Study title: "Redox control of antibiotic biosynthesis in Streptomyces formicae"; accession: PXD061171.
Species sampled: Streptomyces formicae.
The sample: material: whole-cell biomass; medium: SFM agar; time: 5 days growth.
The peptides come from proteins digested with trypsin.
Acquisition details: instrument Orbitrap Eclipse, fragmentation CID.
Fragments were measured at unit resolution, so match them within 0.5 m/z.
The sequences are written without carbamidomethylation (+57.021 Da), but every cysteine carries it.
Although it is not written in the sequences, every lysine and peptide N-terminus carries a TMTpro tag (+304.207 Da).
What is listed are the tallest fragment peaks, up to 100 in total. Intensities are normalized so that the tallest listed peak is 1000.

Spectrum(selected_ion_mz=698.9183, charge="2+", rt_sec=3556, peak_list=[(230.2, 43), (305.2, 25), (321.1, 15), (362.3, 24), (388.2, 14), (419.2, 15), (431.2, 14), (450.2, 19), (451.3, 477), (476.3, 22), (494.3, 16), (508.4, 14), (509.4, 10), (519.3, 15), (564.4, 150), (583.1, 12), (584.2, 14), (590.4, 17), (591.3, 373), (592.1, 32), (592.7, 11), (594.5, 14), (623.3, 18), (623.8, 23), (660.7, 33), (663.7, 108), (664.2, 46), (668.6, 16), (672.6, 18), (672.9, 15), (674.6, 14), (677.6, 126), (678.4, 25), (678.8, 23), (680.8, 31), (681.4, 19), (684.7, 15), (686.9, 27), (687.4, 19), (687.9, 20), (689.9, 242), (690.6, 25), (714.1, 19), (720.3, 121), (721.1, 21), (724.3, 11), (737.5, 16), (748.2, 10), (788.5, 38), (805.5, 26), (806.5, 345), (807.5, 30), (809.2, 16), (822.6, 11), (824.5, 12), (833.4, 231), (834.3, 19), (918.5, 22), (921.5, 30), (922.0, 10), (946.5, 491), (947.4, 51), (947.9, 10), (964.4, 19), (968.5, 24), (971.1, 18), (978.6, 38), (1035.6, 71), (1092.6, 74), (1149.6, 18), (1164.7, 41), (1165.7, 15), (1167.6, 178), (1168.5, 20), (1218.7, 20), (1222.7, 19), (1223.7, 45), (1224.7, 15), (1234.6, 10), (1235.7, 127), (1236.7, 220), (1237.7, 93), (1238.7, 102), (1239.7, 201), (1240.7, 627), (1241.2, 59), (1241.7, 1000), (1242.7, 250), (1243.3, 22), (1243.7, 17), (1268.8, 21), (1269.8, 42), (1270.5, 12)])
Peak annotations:
451.3  y1 +K
564.4  y2 +I
677.6  y3 +L
806.5  y4 +E
921.5  y5 +D
978.6  y6 +G
1035.6  y7 +G
362.3  b1 +G
476.3  b3 +GG
591.3  b4 +D
720.3  b5 +E
833.4  b6 +L
946.5  b7 +I
788.5  y4-18
805.5  a6
918.5  a7
689.9  prec-18^2
592.1  b4+i
678.4  y3+i
721.1  b5+i
807.5  y4+i
834.3  b6+i
947.4  b7+i
Top hit: GGGDELIK (99%)
Formula: C49[13C]14H107N11[15N]4O19
Mass error: +0.1 ppm
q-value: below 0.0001
Observed mass: 1395.822 Da
Stretches of unproven order: none